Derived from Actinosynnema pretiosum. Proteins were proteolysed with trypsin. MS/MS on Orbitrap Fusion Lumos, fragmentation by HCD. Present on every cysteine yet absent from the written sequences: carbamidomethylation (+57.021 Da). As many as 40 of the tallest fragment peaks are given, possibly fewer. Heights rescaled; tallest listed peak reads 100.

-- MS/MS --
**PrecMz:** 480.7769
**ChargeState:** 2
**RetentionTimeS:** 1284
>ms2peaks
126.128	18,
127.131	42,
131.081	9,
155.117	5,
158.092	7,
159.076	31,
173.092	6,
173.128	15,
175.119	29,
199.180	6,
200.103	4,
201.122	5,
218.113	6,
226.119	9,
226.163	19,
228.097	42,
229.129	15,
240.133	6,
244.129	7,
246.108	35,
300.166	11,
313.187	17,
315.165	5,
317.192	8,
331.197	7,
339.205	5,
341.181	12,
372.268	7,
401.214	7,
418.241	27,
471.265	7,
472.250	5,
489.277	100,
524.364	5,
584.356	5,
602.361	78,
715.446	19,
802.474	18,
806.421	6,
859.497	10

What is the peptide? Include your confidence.
TGSLIATAAR (confidence 99%)

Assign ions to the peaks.
175.119 y1, 317.192 y3, 418.241 y4, 489.277 y5, 602.361 y6, 715.446 y7, 802.474 y8, 859.497 y9, 159.076 b2, 246.108 b3, 158.092 y1-NH3, 229.129 y2-NH3, 300.166 y3-NH3, 401.214 y4-NH3, 471.265 y5-H2O, 472.250 y5-NH3, 584.356 y6-H2O, 228.097 b3-H2O, 341.181 b4-H2O, 131.081 a2, 218.113 a3, 173.092 AT internal, 173.128 SL-CO internal, 201.122 SL internal, 226.119 ATA-H2O internal, 244.129 ATA internal, 315.165 ATAA internal